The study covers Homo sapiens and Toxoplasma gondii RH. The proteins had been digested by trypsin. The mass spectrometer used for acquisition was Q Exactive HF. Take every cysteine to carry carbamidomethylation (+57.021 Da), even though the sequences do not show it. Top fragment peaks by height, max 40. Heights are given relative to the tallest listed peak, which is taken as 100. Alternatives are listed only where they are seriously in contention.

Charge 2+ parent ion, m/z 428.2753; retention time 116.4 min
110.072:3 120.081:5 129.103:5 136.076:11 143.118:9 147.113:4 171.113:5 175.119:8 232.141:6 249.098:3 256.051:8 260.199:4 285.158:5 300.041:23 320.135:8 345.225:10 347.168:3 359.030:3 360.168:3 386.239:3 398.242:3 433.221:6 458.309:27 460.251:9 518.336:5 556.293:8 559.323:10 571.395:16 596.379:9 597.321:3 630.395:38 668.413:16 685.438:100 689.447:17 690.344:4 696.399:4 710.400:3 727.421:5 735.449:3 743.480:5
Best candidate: AVNLLGLR
Assignment confidence: confident, 99%
Other candidates: nothing close
Chemical formula: C38H70N12O10 | Calculated mass: 854.5338 Da | Error: +2.6 ppm | Explained intensity: 47% | Bonds covered: 5 of 7 | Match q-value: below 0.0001 | Source protein: Toxoplasma gondii family C protein (BN1205_042350, A0A0F7URQ0) | Residues: 215-222 | Protein's organism: Toxoplasma gondii | Neutral mass: 854.536 Da
Fragment annotation: y6 685.44 | y4 458.31 | y6-NH3 668.41 | y5 571.40 | y3 345.23 | a2 143.12 | y1 175.12 | b3 285.16 | b2 171.11 | b4 398.24